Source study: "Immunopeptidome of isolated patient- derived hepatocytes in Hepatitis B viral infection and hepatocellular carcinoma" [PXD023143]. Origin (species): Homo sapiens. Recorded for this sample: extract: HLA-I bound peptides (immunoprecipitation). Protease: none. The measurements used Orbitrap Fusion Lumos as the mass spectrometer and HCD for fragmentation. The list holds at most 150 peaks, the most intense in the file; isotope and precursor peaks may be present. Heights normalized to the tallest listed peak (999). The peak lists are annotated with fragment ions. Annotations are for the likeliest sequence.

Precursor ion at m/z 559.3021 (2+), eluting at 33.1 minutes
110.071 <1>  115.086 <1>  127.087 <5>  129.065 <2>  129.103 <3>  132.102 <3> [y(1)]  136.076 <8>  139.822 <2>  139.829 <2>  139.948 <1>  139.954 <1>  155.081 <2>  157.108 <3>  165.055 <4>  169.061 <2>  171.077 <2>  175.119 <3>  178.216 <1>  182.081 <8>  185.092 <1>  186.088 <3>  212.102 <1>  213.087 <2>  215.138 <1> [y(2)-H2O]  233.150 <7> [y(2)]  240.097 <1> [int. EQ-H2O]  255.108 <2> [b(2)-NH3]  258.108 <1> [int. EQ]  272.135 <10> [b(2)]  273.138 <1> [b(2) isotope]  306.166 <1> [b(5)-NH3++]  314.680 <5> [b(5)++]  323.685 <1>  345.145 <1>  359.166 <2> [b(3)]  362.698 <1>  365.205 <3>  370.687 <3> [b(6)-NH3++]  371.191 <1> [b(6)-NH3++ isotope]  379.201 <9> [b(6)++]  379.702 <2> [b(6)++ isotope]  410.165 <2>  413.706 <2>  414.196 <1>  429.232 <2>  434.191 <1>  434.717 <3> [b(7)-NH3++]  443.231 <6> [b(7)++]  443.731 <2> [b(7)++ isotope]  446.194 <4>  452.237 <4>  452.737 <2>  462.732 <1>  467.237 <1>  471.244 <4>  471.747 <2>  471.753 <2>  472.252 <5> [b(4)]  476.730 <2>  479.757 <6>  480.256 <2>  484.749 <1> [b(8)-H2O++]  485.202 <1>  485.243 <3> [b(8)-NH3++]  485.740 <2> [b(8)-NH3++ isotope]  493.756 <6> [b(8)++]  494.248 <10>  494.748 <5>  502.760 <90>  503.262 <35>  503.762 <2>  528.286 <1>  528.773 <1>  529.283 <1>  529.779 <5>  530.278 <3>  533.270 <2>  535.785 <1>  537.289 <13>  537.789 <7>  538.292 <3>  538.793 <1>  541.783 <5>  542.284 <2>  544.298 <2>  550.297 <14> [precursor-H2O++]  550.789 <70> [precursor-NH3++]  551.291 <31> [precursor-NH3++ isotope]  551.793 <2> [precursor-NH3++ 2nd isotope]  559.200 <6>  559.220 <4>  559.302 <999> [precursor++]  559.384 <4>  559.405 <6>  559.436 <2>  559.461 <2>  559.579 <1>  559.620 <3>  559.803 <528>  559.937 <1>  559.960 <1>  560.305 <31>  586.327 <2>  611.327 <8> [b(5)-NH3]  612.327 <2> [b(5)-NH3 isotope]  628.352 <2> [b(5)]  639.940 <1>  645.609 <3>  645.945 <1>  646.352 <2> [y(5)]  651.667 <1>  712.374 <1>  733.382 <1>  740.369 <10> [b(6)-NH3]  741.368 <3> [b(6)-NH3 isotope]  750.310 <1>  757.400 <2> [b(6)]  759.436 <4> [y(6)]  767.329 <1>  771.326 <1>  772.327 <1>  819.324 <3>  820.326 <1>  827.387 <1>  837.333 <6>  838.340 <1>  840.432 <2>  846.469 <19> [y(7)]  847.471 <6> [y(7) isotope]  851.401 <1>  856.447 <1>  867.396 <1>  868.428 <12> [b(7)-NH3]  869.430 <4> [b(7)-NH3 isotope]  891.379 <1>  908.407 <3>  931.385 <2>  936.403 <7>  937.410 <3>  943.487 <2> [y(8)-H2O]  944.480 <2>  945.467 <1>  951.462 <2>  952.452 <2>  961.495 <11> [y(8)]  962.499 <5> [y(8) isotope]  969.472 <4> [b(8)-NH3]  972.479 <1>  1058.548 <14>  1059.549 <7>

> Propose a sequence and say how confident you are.
RDSLREQTL
Chance of being right: 99%